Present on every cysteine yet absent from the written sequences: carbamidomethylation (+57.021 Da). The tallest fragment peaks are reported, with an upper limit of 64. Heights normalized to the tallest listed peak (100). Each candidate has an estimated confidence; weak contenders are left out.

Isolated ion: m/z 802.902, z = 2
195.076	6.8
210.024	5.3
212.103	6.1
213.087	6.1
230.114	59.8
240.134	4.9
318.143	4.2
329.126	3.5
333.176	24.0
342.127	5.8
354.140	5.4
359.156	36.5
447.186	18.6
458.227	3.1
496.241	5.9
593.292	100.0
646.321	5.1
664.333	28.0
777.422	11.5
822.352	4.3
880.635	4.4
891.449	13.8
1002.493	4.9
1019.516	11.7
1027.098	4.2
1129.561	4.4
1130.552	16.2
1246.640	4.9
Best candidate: TQEVQQNLAPYGEK - very high
Molecular formula: C69H109N19O25 | Cleavages seen: 10 of 13 | Source protein: Apolipoprotein A-IV (LOC106569632, A0A1S3M1D4) | Position in protein: 215-228 | Protein's organism: Salmo salar | Neutral mass: 1603.789 Da
Marked peaks: 593.29 -> y5, 230.11 -> b2, 359.16 -> b3, 664.33 -> y6, 333.18 -> y3, 447.19 -> internal PYGE, 1130.55 -> y10-17, 891.45 -> y8, 1019.52 -> y9, 777.42 -> y7, 213.09 -> b2-17, 212.10 -> b2-18, 496.24 -> y4, 342.13 -> b3-17, 646.32 -> y6-18, 1246.64 -> y11, 1002.49 -> y9-17, 1129.56 -> y10-18, 318.14 -> internal PYG, 458.23 -> b4

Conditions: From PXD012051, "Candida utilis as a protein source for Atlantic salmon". The sample originates from Salmo salar. Sample details: material: blood plasma. For digestion, trypsin was used. The experiment used Q Exactive as its mass spectrometer.